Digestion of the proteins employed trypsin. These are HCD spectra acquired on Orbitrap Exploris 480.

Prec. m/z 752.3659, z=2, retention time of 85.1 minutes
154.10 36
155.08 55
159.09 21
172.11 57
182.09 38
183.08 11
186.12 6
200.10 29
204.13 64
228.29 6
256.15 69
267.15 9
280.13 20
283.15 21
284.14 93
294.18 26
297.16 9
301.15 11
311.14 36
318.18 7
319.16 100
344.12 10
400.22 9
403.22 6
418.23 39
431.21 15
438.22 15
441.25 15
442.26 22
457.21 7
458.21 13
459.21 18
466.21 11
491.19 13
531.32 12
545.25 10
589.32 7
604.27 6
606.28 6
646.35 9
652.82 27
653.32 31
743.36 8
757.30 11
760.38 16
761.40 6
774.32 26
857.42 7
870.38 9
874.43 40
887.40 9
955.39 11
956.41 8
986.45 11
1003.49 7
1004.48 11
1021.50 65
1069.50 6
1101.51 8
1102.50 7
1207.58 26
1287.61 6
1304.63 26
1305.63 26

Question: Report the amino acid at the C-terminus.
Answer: It is lysine (K).

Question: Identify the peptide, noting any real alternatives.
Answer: QAPWFNNDIVN(deam)GK (almost certain, 99%)

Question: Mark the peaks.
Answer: y2 (204.13), y3 (319.16), y4 (418.23), y5 (531.32), y6 (646.35), y7 (760.38), y8 (874.43), y9 (1021.50), y10 (1207.58), y11 (1304.63), y11^2 (652.82), b2 (200.10), b3 (297.16), y2-H2O (186.12), y3-H2O (301.15), y4-H2O (400.22), y9-H2O (1003.49), y11-NH3 (1287.61), b2-H2O (182.09), b2-NH3 (183.08), b3-NH3 (280.13), b4-NH3 (466.21), a2 (172.11), precursor-H2O^2 (743.36), internal-PW-CO (256.15), internal-PW (284.14), internal-NND (344.12), internal-PWF (431.21), internal-NNDI (457.21), internal-FNND (491.19), internal-PWFN (545.25), internal-PWFNND (774.32), W immonium (159.09), y11^2+i (653.32), y11+i (1305.63)

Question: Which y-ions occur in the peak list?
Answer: y2, y3, y4, y5, y6, y7, y8, y9, y10 and y11.

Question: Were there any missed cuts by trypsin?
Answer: There are none.

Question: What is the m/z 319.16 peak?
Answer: The ion at m/z 319.16 is y3, corresponding to the last 3 residues (NGK), charge 1+.